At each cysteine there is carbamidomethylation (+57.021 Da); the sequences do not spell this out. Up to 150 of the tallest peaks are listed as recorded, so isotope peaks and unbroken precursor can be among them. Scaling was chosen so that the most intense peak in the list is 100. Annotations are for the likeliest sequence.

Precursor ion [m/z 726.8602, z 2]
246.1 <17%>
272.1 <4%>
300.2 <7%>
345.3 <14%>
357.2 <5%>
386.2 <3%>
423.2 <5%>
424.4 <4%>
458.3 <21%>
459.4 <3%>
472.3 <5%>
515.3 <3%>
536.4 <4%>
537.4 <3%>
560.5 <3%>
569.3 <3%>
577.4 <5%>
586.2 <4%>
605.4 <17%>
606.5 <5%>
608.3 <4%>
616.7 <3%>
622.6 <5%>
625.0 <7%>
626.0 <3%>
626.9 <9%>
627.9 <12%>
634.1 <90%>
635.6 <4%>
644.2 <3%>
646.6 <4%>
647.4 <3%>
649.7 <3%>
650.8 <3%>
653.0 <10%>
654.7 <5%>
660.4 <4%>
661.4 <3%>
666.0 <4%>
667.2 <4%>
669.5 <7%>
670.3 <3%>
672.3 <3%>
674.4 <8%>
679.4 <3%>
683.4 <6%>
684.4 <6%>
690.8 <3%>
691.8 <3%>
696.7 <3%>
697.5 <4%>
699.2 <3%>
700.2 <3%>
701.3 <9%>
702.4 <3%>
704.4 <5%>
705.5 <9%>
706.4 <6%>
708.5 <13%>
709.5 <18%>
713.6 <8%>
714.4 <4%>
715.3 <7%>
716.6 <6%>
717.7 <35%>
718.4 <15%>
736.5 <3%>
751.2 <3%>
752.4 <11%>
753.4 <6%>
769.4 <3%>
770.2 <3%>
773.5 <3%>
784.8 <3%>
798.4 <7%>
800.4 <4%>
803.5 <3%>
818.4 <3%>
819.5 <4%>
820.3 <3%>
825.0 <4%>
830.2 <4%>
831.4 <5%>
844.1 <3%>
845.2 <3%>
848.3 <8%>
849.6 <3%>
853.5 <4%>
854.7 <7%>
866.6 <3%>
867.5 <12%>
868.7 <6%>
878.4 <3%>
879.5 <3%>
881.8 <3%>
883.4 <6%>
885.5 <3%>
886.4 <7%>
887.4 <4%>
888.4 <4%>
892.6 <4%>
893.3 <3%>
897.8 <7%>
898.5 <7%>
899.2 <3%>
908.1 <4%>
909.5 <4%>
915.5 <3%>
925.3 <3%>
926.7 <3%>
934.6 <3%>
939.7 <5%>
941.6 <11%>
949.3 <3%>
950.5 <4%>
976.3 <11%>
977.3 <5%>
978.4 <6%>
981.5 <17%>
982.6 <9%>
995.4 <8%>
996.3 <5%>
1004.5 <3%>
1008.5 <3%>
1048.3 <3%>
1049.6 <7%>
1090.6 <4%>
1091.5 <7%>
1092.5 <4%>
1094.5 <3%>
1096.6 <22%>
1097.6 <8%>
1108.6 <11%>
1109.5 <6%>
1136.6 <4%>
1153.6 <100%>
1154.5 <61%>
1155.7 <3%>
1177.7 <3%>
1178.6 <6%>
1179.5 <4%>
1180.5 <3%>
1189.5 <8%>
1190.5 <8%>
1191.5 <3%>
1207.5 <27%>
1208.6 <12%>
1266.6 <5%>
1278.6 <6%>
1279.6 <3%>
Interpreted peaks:
ion	m/z
y2 +AR	246.1
y3 +V	345.3
y4 +L	458.3
y5 +F	605.4
y6 +F	752.4
y7 +D	867.5
y8 +N	981.5
y9 +D	1096.6
y10 +G	1153.6
y11 +I	1266.6
y11(2+)	634.1
b3 +DAI	300.2
b4 +G	357.2
b5 +D	472.3
b6 +N	586.2
b7 +D	701.3
b8 +F	848.3
b9 +F	995.4
b10 +L	1108.6
b11 +V	1207.5
b12 +A	1278.6
y10-NH3	1136.6
b9-NH3	978.4
b11-H2O	1189.5
b11-NH3	1190.5
a3	272.1
parent-H2O(2+)	717.7
y4 M+1	459.4
y5 M+1	606.5
b7 M+1	702.4
y6 M+1	753.4
y8 M+1	982.6
b9 M+1	996.3
y9 M+1	1097.6
b10 M+1	1109.5
y10 M+1	1154.5
b11-NH3 M+1	1191.5
b11 M+1	1208.6
b12 M+1	1279.6
Proposed peptide: DAIGDNDFFLVAR (near certain, 99%)
Modifications: none | Calculated mass: 1451.7045 Da | Error: +0.9 ppm | Organism: Ceratopteris richardii | Observed mass: 1451.706 Da | Residues whose order the peaks leave open: D1-A2

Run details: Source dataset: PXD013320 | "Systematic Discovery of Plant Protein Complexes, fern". Sample species: Ceratopteris richardii. Experimental condition: run type: fraction series; material: frond extract; extract: native extract, size exclusion chromatography. The digestion used trypsin. The mass spectrometer was Orbitrap Fusion. The fragment scans are low resolution (about ±0.5 m/z).